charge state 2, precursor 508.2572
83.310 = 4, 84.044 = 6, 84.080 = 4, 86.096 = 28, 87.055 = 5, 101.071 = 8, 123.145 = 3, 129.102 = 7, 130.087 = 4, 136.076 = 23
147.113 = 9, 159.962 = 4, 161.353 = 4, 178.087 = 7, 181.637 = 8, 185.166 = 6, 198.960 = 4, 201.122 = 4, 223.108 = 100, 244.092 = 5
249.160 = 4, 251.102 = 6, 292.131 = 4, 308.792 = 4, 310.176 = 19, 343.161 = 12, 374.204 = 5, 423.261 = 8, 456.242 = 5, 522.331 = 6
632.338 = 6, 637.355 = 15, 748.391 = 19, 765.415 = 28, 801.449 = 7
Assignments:
84.044 immonium Q-NH3
84.080 immonium K-NH3
86.096 immonium L/I
101.071 immonium Q
129.102 y1-H2O
130.087 y1-NH3
136.076 immonium Y
147.113 y1
223.108 a2
244.092 internal-QD
251.102 b2
292.131 internal-YQ
310.176 y2
343.161 internal-QDV
374.204 y6-H2O++
423.261 y3
456.242 internal-QDVI
522.331 y4
637.355 y5
748.391 y6-NH3
765.415 y6
ID: SYQDVIYK - 99%
Elemental formula: C47H70N10O15; Mass error: -2.3 ppm; Residues whose order the peaks leave open: S1-Y2

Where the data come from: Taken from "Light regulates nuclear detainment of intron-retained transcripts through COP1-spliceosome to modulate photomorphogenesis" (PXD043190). Source organism: Arabidopsis thaliana. Sample conditions: genotype: DCS1 overexpression (YFP tag); treatment: immunoprecipitation bait DCS1 (YFP tag). Enzyme used for proteolysis: trypsin. The peptide ions were fragmented by HCD; the mass spectrometer was Orbitrap Fusion.